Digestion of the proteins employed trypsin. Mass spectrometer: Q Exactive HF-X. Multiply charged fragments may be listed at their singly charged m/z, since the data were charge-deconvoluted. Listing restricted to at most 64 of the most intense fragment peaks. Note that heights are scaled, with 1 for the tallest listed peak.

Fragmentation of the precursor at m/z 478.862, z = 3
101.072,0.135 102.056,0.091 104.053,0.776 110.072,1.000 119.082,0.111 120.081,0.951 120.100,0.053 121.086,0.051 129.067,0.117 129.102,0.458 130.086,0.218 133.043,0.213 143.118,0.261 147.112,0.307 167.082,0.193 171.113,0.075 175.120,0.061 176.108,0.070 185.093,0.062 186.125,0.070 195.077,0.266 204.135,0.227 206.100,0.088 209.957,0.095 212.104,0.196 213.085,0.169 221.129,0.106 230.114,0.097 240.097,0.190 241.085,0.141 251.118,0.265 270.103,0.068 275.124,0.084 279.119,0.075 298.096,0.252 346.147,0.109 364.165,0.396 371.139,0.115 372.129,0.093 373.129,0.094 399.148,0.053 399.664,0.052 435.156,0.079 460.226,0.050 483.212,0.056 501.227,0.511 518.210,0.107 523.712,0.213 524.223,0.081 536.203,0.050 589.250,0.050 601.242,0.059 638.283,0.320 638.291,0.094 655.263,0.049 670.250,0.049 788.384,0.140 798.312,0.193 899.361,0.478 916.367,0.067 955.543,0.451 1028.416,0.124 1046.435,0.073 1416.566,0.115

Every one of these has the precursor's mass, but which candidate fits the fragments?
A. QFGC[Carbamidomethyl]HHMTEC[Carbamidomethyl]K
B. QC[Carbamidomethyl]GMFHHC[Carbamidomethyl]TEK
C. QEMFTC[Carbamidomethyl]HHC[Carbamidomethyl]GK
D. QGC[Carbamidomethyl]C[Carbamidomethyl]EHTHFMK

C - QEMFTC[Carbamidomethyl]HHC[Carbamidomethyl]GK.

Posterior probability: 0.99
Labelled peaks:
101.072 → a1
102.056 → imm(E)
104.053 → imm(M)
110.072 → imm(H)
120.081 → imm(F)
121.086 → imm(F) M+1
129.102 → y1-H2O
130.086 → y1-NH3
133.043 → imm(C(cam))
147.112 → y1
186.125 → y2-H2O
204.135 → y2
230.114 → a2
240.097 → b2-H2O
241.085 → b2-NH3
251.118 → y4++
270.103 → int C[Carbamidomethyl]H-CO
275.124 → int HH
298.096 → int C[Carbamidomethyl]H
364.165 → y3
371.139 → b3-H2O
372.129 → b3-NH3
399.148 → int TC[Carbamidomethyl]H
399.664 → y6++
435.156 → int C[Carbamidomethyl]HH
483.212 → y4-H2O
501.227 → y4
518.210 → b4-H2O
523.712 → y8++
536.203 → b8++
589.250 → y9++
638.283 → y5
798.312 → y6
899.361 → y7
1028.416 → y8-H2O
1046.435 → y8